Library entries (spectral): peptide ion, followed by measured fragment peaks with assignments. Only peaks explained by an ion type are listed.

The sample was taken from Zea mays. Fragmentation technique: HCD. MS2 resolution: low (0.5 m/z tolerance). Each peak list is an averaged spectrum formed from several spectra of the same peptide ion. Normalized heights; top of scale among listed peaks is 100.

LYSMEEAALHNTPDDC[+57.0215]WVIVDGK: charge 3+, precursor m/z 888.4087
(136.0 100) imm Y
(147.2 10) y1+
(159.1 18) imm W
(204.2 31) y2+
(249.2 82) a2+
(277.2 27) b2+
(319.2 32) y3+
(346.3 16) b3-H2O+
(364.2 17) b3+
(418.3 31) y4+
(531.4 33) y5+
(630.4 14) y6+
(652.5 12) y11++
(816.6 11) y7+
(828.6 17) y14++
(920.8 11) y16++
(955.8 10) y17++
(976.7 16) y8+
(1150.9 10) y20++
(1194.4 53) y21++
(1275.8 10) y22++
(1303.7 28) y11+
(1304.7 19) y11+ isotope
(1518.8 13) y13+
Posterior probability: 99%

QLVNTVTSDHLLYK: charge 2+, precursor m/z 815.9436
(147.1 43) y1+
(214.2 100) a2+
(224.2 28) b2-H2O+
(242.2 61) b2+
(310.2 44) y2+
(323.3 20) b3-H2O+
(341.3 56) b3+
(423.3 31) y3+
(536.4 20) y4+
(539.4 42) b5-NH3+
(652.6 24) b12-H2O++
(673.5 57) y5+
(807.4 78) parent-H2O++
(875.6 30) y7+
(876.6 21) y7+ isotope
(976.6 97) y8+
(977.6 51) y8+ isotope
(1075.6 37) y9+
(1076.7 29) y9+ isotope
(1176.7 33) y10+
(1177.7 28) y10+ isotope
(1290.7 61) y11+
(1291.7 38) y11+ isotope
(1389.8 44) y12+
(1390.8 27) y12+ isotope
Posterior probability: 99%